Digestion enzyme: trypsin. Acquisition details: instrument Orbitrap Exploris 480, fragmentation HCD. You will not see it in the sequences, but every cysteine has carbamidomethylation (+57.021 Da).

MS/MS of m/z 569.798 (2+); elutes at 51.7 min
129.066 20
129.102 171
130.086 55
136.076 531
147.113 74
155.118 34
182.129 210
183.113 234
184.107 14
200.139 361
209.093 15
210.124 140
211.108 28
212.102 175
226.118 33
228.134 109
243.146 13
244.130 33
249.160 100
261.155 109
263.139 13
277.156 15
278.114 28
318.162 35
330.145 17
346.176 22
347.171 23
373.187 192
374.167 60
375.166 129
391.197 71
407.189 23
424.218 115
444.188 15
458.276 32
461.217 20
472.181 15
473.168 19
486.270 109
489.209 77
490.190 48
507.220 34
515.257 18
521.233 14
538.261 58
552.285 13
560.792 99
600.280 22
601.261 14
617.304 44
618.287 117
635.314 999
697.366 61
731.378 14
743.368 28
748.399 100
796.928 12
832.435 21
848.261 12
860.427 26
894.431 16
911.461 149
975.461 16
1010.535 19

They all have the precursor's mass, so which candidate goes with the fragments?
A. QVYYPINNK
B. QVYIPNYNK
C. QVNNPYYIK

B, that is, QVYIPNYNK. Per candidate, the matched b and y ions number 7 for A, 11 for B and 4 for C.

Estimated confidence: 99%
Interpreted peaks: 147.113 y1, 261.155 y2, 424.218 y3, 538.261 y4, 635.314 y5, 318.162 y5^2, 748.399 y6, 911.461 y7, 1010.535 y8, 228.134 b2, 391.197 b3, 129.102 y1-H2O, 130.086 y1-NH3, 243.146 y2-H2O, 244.130 y2-NH3, 407.189 y3-NH3, 521.233 y4-NH3, 618.287 y5-NH3, 731.378 y6-NH3, 894.431 y7-NH3, 210.124 b2-H2O, 211.108 b2-NH3, 373.187 b3-H2O, 374.167 b3-NH3, 486.270 b4-H2O, 697.366 b6-H2O, 860.427 b7-H2O, 975.461 b8-NH3, 200.139 a2, 560.792 parent-H2O^2, 184.107 int. PN-CO, 212.102 int. PN, 249.160 int. YI-CO, 263.139 int. VY, 277.156 int. YI, 278.114 int. NY, 375.166 int. PNY, 489.209 int. PNYN, 136.076 imm. Y